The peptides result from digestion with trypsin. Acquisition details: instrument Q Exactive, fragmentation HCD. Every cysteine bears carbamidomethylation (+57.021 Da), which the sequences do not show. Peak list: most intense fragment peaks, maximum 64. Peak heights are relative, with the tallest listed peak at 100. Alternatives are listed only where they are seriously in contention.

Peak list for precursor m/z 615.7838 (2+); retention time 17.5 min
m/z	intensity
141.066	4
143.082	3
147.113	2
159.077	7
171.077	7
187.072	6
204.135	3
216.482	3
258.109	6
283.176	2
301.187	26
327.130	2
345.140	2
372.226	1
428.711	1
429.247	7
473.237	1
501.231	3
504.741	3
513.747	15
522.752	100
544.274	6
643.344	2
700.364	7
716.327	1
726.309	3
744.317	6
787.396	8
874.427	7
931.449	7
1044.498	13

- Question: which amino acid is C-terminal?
  That is lysine (K).

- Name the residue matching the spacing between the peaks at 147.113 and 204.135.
  Subtraction gives 57.022, which matches the residue mass of glycine (G) (57.021).

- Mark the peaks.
  143.08 (internal P(+15.99)G-CO), 147.11 (y1), 159.08 (a2), 171.08 (internal P(+15.99)G), 187.07 (b2), 204.14 (y2), 258.11 (internal P(+15.99)GS), 283.18 (y3-H2O), 301.19 (y3), 345.14 (internal P(+15.99)GSS), 372.23 (y4), 428.71 (y10-H2O 2+), 429.25 (y5), 501.23 (internal P(+15.99)GSSGV), 513.75 (y12-H2O 2+), 522.75 (y12 2+), 544.27 (y6), 643.34 (y7), 700.36 (y8), 787.40 (y9), 874.43 (y10), 931.45 (y11), 1044.50 (y12)

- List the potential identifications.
  GEP(+15.99)GSSGVDGAPGK
How sure: strong